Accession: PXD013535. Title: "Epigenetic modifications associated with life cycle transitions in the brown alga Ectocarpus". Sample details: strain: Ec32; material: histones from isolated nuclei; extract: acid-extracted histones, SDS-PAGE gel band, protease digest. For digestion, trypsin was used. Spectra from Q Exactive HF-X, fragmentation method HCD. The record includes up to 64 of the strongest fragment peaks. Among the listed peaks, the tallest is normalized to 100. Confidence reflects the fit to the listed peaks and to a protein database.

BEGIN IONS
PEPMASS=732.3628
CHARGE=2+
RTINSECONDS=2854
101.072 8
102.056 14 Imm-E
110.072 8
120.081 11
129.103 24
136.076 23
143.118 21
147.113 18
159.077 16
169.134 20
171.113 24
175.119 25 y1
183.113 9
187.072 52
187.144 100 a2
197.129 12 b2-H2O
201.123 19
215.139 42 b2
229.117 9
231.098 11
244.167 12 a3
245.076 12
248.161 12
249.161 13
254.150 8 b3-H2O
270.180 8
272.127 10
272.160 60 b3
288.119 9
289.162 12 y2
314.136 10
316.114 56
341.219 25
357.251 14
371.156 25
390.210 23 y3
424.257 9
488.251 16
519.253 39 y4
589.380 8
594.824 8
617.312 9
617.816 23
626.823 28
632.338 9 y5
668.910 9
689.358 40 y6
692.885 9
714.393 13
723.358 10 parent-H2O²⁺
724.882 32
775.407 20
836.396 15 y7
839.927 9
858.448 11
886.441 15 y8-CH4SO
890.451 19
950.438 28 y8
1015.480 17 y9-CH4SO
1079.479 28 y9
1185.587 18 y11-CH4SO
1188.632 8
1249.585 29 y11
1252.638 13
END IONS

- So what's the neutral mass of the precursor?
  A neutral mass of 1462.711 Da follows from (m/z − 1.00728) × 2.

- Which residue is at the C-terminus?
  R, arginine.

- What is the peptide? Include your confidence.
  TLGLENM(ox)GIETNR (99%)

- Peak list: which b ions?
  b2 and b3.

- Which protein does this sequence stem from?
  Dihydrolipoamide dehydrogenase (GCSL, D8LL48), residues 348 to 360.

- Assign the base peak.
  mz=187.144; ion=a2; description=the first 2 residues (TL), charge 1+, minus CO

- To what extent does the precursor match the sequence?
  Expected m/z 732.3616; deviation +1.7 ppm.